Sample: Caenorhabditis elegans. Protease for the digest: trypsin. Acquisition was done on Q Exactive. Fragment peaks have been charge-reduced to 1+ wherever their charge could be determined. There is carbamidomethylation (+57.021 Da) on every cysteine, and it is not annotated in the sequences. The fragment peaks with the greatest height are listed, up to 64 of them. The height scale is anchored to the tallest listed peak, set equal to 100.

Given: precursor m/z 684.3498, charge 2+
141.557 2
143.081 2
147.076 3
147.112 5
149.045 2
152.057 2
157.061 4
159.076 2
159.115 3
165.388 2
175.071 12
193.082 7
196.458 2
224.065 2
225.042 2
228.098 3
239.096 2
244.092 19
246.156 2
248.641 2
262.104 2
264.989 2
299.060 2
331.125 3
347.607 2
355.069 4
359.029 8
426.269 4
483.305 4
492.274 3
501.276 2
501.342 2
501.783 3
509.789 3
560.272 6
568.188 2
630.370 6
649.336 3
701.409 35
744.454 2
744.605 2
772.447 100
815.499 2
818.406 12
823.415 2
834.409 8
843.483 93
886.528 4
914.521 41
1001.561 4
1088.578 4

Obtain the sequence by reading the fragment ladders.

Precursor m/z 684.3498 at 2+ works out to 1366.685 Da neutral mass.

Stepping through the b ions from the N-terminus, beginning from a proton (1.007):
b? 483.305: +482.298 = a gap that this step does not resolve
b? 630.370: +147.065 = F
b? 701.409: +71.039 = A
b? 772.447: +71.038 = A
b? 843.483: +71.036 = A
b? 914.521: +71.038 = A
b? 1001.561: +87.040 = S
b? 1088.578: +87.017 = S
MH+ - H2O - last b ion: 261.10 = a gap (could be F + N, in either order)

Sequence with mass gaps: [gap 482.298]FAAAASS[gap 261.10].

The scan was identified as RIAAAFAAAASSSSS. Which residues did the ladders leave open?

RIAAA accounts for the 482.298 gap (calc. 482.297).
SSS accounts for the 261.10 gap (calc. 261.096).
Whole peptide: calculated 1366.684 Da, measured 1366.685.

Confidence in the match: 99%
Explained peaks:
m/z 772.447: b8
m/z 843.483: b9
m/z 914.521: b10
m/z 701.409: b7
m/z 175.071: y2-H2O
m/z 193.082: y2
m/z 630.370: b6
m/z 483.305: b5
m/z 1088.578: b12
m/z 886.528: a10
m/z 1001.561: b11
m/z 492.274: b11-H2O 2+
m/z 143.081: int(AA)
m/z 501.276: b11 2+
m/z 262.104: y3-H2O
m/z 744.454: a8
m/z 159.076: int(AS)